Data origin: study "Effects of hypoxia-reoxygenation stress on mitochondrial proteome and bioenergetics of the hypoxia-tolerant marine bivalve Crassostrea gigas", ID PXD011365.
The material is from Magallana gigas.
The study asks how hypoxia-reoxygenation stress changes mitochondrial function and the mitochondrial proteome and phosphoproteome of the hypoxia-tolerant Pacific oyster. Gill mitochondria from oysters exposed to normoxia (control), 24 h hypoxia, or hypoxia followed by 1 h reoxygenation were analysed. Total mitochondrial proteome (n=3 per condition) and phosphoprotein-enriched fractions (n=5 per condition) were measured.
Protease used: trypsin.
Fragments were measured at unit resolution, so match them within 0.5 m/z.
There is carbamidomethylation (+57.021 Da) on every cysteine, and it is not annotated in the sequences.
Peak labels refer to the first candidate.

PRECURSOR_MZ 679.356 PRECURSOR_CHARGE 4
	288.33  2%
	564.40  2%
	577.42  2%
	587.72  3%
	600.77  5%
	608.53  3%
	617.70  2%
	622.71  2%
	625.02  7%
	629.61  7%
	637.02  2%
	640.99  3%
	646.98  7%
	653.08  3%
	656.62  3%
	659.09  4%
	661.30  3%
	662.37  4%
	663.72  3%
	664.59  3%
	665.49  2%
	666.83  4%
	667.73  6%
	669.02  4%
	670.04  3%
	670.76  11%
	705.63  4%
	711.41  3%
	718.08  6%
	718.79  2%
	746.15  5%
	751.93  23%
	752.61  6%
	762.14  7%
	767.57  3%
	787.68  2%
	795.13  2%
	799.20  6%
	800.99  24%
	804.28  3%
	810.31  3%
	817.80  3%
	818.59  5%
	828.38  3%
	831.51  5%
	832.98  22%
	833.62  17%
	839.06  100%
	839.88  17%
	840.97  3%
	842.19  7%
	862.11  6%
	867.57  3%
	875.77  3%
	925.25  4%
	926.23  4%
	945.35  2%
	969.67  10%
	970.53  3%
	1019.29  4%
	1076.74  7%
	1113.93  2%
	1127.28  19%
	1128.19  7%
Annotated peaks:
| m/z | ion |
|---|---|
| 288.33 | y2 |
| 818.59 | y14^2 |
| 862.11 | y15^2 |
| 969.67 | y17^2 |
| 1076.74 | y19^2 |
| 1127.28 | y20^2 |
| 751.93 | y20^3 |
| 800.99 | y21^3 |
| 839.06 | y22^3 |
| 832.98 | y22-18^3 |
| 661.30 | b6-17 |
Best candidate: TVNFTDVSQSLLEIDGVKEVHDLR (prob. 0.99)
PTMs: none | Explained intensity: 49% | Bond coverage: 8 of 23 | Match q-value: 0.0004 | Protein's organism: Magallana gigas | Precursor neutral mass: 2713.395 Da | Order taken from the database: T1-V2, D6-V7, S8-Q9, L11-D22, L23-R24